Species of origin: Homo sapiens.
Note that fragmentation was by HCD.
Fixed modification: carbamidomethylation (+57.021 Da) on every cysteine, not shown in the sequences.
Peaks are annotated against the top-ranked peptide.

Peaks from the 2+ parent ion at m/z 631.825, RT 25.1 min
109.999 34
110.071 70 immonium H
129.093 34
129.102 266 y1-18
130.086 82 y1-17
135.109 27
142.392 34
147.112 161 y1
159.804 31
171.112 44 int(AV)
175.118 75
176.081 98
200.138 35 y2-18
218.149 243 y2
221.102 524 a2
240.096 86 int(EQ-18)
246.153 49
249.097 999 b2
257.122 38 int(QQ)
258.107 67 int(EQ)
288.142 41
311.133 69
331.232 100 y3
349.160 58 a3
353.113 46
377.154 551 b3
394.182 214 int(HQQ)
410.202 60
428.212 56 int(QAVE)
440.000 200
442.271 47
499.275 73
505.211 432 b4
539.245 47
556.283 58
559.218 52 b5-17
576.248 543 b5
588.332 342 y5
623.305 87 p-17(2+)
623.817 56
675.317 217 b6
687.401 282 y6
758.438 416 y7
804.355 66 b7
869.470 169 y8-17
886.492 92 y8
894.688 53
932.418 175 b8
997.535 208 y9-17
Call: [Gln->pyro-Glu]-QHQQAVEQIAK - 99%
Modified residues: cyclisation to pyroglutamate on the N-terminus | Explained intensity: 86% | Taxon: Homo sapiens | Precursor neutral mass: 1261.635 Da | Order taken from the database: Q1-H2